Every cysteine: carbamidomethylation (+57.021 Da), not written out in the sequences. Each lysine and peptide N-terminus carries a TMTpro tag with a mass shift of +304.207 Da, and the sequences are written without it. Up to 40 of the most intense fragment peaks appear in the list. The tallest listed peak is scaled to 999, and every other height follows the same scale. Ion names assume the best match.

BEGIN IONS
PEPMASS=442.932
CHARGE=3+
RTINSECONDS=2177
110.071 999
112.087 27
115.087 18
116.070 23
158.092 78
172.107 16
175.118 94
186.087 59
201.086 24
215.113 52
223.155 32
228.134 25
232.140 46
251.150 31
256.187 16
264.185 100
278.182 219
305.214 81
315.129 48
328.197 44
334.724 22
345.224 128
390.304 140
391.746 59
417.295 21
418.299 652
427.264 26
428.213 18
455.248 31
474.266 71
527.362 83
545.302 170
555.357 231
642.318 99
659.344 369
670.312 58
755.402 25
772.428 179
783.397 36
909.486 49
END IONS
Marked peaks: 110.071 H immonium | 112.087 R-NH3 immonium | 158.092 y1-NH3 | 175.118 y1 | 186.087 internal NA | 201.086 internal AE | 215.113 y2-NH3 | 223.155 internal HL-CO | 228.134 internal LN | 232.140 y2 | 251.150 internal HL | 278.182 b2 2+ | 305.214 tag ion | 315.129 internal NAE | 328.197 y3-NH3 | 334.724 b3 2+ | 345.224 y3 | 390.304 a1 | 391.746 b4 2+ | 418.299 b1 | 427.264 b5 2+ | 428.213 internal LNAE | 455.248 y8 2+ | 474.266 y4 | 527.362 a2 | 545.302 y5 | 555.357 b2 | 642.318 y6-NH3 | 659.344 y6 | 755.402 y7-NH3 | 772.428 y7 | 909.486 y8
ID: LHLNAELGR
Chance of being right: 99%
Other possibilities: -
Calculated mass: 1325.7740 Da
Intensity explained: 94%
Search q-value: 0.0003
Species: Homo sapiens
Precursor neutral mass: 1325.774 Da
Order taken from the database: none

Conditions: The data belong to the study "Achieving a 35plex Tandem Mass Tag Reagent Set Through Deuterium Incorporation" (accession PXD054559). Species: Homo sapiens. Conditions of this sample: material: cells. Peptides were generated by digestion with trypsin. Peptides were fragmented with HCD.